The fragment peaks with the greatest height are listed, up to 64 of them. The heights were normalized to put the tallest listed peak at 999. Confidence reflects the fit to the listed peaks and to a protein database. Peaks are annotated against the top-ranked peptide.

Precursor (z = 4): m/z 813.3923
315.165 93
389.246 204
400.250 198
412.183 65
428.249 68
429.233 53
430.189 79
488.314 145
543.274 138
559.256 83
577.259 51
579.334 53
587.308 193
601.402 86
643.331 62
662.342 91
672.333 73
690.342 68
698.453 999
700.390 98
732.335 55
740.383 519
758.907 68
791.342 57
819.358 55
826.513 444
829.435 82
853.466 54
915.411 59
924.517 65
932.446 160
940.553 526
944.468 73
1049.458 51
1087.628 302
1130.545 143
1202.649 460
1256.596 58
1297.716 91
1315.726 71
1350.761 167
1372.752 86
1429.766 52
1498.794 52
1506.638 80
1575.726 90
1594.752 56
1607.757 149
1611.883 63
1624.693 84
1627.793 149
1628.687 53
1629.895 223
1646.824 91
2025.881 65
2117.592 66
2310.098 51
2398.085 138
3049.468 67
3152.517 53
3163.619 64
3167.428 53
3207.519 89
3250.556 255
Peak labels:
579.334  y5-CH4SO
643.331  y5
700.390  b7
740.383  y6
853.466  y7
1256.596  y11-NH3
1646.824  y14
2398.085  b23
Best hit: TTGIVLDSGDGVTHNVPIYEGYALPHAIM[+15.9949]R plus a calcium ion in place of two protons (+37.947 Da), site not determined
Estimated probability: 0.40
Neutral mass: 3249.540 Da

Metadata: The specimen is from Mus musculus. Conditions of this sample: material: sperm from caudal epididymis; time: 8 weeks old; multiplexed genotypes: Tmem232 knockout and wild type. Enzyme used for proteolysis: trypsin. Measured on timsTOF Pro. The peak lists were processed by MaxQuant, which moves fragments of known charge to their 1+ m/z.